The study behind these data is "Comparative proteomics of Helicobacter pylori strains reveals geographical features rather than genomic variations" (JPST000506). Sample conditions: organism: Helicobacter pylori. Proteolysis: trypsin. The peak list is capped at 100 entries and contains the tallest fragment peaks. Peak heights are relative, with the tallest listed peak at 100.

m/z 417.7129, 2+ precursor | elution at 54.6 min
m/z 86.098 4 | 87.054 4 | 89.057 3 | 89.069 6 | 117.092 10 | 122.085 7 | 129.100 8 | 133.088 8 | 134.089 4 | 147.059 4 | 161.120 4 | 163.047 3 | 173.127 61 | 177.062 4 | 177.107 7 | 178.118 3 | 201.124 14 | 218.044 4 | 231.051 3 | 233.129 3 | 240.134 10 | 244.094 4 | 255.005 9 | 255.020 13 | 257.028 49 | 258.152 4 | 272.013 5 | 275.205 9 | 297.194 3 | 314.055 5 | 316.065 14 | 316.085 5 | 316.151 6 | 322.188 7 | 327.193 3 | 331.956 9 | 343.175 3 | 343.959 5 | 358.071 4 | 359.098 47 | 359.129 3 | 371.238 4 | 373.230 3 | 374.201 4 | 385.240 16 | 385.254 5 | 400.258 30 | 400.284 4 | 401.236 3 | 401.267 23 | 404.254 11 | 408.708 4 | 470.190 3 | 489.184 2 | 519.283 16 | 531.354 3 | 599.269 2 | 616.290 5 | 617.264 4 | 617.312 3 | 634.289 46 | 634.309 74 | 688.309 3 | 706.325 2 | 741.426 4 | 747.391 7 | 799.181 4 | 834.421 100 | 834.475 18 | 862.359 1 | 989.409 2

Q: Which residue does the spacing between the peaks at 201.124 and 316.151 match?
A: Here the gap is 115.027, a match for aspartate (D) with its residue mass of 115.027.

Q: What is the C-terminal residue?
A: Lysine, K.

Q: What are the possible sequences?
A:
#1 SLDDEKK, confident

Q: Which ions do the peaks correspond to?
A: {"275.21": "y2", "404.25": "y3", "519.28": "y4", "634.31": "y5", "747.39": "y6", "374.20": "y6++", "201.12": "b2", "316.15": "b3", "688.31": "b6", "616.29": "y5-H2O", "173.13": "a2", "408.71": "p-H2O++", "834.42": "p", "86.10": "Imm-L/I"}